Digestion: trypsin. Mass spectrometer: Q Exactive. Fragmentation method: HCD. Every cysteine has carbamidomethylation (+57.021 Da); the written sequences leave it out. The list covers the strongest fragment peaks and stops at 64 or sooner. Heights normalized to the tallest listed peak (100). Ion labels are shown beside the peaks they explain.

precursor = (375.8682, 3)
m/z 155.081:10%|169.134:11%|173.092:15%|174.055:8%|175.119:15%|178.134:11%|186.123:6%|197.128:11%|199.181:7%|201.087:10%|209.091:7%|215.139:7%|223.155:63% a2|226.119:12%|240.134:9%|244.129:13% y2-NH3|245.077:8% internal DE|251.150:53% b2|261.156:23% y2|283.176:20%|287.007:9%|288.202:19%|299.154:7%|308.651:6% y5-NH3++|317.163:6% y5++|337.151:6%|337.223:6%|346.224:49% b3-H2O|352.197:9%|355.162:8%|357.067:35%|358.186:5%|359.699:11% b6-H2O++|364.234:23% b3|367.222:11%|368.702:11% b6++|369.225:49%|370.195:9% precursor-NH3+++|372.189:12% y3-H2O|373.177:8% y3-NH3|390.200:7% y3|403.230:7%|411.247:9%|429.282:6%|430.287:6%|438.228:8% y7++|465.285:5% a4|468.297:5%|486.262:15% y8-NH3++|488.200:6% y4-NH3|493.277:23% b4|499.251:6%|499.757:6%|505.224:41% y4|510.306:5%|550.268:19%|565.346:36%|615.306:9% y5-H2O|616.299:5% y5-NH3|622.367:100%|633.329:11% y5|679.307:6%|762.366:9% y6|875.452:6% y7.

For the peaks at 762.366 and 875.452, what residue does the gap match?
The residue mass of leucine or isoleucine (L/I) is 113.084, which matches the gap of 113.086.

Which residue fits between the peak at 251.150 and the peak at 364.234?
Measured gap 113.084 versus residue mass 113.084: a match to leucine or isoleucine (L/I).

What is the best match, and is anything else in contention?
1. HILEKDENK - 0.99
Another precursor seems to contribute: KGPVPPR (2+), giving y1 175.119, b2 186.123, b3 283.176, y3 369.225, y5 565.346, y6 622.367